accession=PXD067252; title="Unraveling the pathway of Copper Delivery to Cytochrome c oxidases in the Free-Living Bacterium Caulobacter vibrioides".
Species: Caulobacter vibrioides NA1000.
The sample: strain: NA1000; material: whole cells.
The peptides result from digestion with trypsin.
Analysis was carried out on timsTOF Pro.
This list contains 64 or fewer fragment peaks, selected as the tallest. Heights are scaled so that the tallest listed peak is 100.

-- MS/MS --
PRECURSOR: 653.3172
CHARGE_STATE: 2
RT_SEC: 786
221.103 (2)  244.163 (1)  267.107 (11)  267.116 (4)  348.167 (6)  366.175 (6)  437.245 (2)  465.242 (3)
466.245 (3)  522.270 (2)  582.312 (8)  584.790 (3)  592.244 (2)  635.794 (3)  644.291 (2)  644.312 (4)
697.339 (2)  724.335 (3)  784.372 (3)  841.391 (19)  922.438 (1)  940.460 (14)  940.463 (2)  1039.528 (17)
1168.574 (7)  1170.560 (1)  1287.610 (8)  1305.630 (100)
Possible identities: {"HEVVGSDGGHVGR": "high, 99%"}
Elemental formula: C53H84N20O19
Monoisotopic mass: 1304.6222 Da
Precursor mass error: -1.8 ppm
Matched intensity: 87%
Bond coverage: 7 of 12
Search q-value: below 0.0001
Species: Caulobacter vibrioides
Observed mass: 1304.620 Da
Residues whose order the peaks leave open: G8-R13
Identified fragments: 267.11 is b2, 348.17 is b3-18, 366.18 is b3, 465.24 is b4, 522.27 is b5, 582.31 is y6, 584.79 is y12^2, 644.31 is precursor-18^2, 697.34 is y7, 724.34 is b7, 784.37 is y8, 841.39 is y9, 940.46 is y10, 1039.53 is y11, 1168.57 is y12, 1305.63 is precursor